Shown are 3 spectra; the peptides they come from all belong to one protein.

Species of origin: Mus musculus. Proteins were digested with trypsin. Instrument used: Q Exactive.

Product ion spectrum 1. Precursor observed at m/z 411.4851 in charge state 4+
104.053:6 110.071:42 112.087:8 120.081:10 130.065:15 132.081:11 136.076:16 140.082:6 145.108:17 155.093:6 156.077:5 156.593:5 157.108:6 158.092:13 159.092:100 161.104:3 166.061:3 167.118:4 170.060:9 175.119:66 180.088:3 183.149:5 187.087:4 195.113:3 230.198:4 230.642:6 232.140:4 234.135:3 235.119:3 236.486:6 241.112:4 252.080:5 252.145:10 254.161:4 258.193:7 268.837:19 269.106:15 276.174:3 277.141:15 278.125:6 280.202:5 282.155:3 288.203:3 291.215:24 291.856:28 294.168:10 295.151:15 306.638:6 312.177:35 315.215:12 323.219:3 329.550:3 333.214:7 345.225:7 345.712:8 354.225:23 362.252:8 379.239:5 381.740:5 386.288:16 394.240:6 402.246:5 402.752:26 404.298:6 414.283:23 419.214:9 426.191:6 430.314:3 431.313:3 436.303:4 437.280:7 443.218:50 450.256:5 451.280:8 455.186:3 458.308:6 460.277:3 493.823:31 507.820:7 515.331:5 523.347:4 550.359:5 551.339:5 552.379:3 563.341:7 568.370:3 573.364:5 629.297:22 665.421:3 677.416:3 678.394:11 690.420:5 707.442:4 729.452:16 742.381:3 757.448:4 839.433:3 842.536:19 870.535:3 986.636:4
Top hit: (+144.10)-LGVHRPPLWMHR
Match probability: 0.99
Annotation:
104.053: immonium M
110.071: immonium H
112.087: immonium R-NH3
145.108: whole tag
156.593: y2^2
157.108: y1-H2O
158.092: y1-NH3
159.092: immonium W
167.118: int PP-CO
175.119: y1
195.113: int PP
230.198: a1
236.486: b5^3
241.112: int MH-CO
254.161: int RP
258.193: b1
268.837: b6^3
269.106: int MH
276.174: b4^2
294.168: y2-H2O
295.151: y2-NH3
306.638: y4-NH3^2
312.177: y2
315.215: b2
345.712: b5-NH3^2
354.225: b5^2
386.288: a3
394.240: b6-NH3^2
402.752: b6^2
414.283: b3
426.191: y3-NH3
443.218: y3
450.256: int GVHR
451.280: b7^2
455.186: int WMH
507.820: b8^2
523.347: a4
551.339: b4
629.297: y4
690.420: b5-NH3
707.442: b5
742.381: y5
839.433: y6

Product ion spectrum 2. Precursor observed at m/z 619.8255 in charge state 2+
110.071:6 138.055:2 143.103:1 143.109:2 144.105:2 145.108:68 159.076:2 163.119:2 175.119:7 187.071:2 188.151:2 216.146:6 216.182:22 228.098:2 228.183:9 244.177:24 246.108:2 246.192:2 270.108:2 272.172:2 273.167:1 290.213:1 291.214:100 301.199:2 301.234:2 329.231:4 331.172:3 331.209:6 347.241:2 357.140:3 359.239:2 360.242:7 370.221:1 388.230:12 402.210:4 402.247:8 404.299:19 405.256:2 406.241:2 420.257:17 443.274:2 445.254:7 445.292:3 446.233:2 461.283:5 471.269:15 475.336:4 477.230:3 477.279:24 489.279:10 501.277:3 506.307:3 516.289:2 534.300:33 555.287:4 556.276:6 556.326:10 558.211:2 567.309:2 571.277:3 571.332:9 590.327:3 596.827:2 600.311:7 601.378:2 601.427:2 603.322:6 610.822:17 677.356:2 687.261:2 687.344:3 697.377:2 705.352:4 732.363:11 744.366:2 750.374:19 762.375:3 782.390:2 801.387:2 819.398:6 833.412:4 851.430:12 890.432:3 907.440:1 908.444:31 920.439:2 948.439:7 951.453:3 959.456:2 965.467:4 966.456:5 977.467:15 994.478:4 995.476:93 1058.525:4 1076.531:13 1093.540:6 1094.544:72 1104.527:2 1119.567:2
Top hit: (+144.10)-VSGTESGGEK(+144.10)
Match probability: 0.99
Annotation:
145.108: whole tag
159.076: int GT
187.071: int GE
216.182: a1
228.098: int SGT-H2O
244.177: b1
246.108: int SGT
291.214: y1
331.209: b2
370.221: b3-H2O
388.230: b3
402.247: y2-H2O
420.257: y2
461.283: a4
471.269: b4-H2O
477.279: y3
489.279: b4
516.289: y4-H2O
534.300: y4
600.311: b5-H2O
603.322: y5-H2O
610.822: precursor-H2O^2
677.356: a6
687.344: b6-H2O
705.352: b6
732.363: y6-H2O
744.366: b7-H2O
750.374: y6
762.375: b7
801.387: b8-H2O
819.398: b8
833.412: y7-H2O
851.430: y7
890.432: y8-H2O
908.444: y8
920.439: a9
948.439: b9
977.467: y9-H2O
995.476: y9

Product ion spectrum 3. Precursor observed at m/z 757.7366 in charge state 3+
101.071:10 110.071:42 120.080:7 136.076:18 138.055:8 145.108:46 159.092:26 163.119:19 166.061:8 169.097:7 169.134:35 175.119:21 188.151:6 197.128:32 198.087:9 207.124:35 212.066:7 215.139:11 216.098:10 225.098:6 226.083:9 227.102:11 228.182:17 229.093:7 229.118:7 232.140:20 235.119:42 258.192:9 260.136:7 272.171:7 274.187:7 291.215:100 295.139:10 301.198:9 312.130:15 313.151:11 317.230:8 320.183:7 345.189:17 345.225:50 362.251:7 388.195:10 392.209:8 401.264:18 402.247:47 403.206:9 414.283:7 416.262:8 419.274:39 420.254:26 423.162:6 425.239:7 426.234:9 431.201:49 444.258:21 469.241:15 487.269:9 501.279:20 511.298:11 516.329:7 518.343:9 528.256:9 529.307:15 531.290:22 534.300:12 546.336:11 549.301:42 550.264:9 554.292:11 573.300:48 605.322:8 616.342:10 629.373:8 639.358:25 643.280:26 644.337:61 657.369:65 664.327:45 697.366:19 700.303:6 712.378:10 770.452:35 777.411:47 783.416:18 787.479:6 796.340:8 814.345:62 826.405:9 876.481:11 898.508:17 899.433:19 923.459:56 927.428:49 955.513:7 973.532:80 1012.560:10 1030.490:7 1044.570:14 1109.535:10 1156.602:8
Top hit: (+144.10)-SLPSQLQNNTAPVIDEEK(+144.10)
Match probability: 0.99
Annotation:
101.071: immonium Q
145.108: whole tag
232.140: b1
274.187: y1-NH3
291.215: y1
295.139: int PSQ-H2O
313.151: int PSQ
317.230: a2
345.225: b2
402.247: y2-H2O
414.283: a3
420.254: y2
425.239: int PVID
426.234: int LPSQ
487.269: y7^2
511.298: b4-H2O
529.307: b4
531.290: y3-H2O
549.301: y3
554.292: int PSQLQ
629.373: a5
639.358: b5-H2O
657.369: b5
664.327: y4
770.452: b6
777.411: y5
876.481: y6
898.508: b7
955.513: y7-H2O
973.532: y7
1012.560: b8
1044.570: y8

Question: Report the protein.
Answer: Cylicin-2 (Cylc2, A0A571BEE2).

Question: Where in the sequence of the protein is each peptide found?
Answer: SLPSQLQNNTAPVIDEEK (49-66), LGVHRPPLWMHR (67-78), VSGTESGGEK (248-257).

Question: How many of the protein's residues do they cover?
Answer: That is 40 of 422 residues, so 9%.